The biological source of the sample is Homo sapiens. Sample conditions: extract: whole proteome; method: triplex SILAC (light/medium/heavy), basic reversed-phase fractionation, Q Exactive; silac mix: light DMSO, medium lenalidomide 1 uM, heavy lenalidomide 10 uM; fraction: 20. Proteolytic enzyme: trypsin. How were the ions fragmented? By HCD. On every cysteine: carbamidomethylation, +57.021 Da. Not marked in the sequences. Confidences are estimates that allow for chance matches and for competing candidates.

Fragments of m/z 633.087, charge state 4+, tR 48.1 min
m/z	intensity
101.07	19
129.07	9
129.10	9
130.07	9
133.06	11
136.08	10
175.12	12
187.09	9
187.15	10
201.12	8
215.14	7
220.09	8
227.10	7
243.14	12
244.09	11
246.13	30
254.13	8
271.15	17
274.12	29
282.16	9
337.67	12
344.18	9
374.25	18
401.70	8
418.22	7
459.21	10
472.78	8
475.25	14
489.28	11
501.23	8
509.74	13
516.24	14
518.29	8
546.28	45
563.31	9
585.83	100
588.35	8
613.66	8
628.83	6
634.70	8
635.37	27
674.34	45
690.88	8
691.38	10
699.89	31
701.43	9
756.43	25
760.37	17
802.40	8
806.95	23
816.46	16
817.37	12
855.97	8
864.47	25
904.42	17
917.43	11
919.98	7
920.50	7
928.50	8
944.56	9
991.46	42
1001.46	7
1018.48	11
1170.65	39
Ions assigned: 101.07 = immonium Q, 129.07 = int. GA, 175.12 = y1, 187.15 = int. TI-CO, 215.14 = int. TI, 227.10 = int. PE, 243.14 = int. IE, 244.09 = int. QD, 254.13 = b2-NH3, 271.15 = b2, 337.67 = b6(2+), 344.18 = int. TIE, 374.25 = y3, 401.70 = b7(2+), 418.22 = b3, 459.21 = b8(2+), 472.78 = y8(2+), 475.25 = b4, 489.28 = y4, 501.23 = b9-NH3(2+), 509.74 = b9(2+), 518.29 = a5, 546.28 = b5, 585.83 = y10(2+), 588.35 = y5, 628.83 = p-NH3(4+), 635.37 = y11(2+), 674.34 = b6, 690.88 = y12-H2O(2+), 691.38 = y12-H2O(2+)+i, 699.89 = y12(2+), 701.43 = y6, 756.43 = y13(2+), 802.40 = b7, 806.95 = y14(2+), 816.46 = y7, 864.47 = y15(2+), 917.43 = b8, 919.98 = y16-NH3(2+), 928.50 = y16(2+), 944.56 = y8, 1018.48 = b9, 1170.65 = y10
Peptide: NRFGAQQDTIEVPEKDLVDKAR
Reliability: high, 99%
Monoisotopic mass: 2528.2983 Da
Cleavages seen: 18 of 21
Organism: Homo sapiens
Precursor neutral mass: 2528.319 Da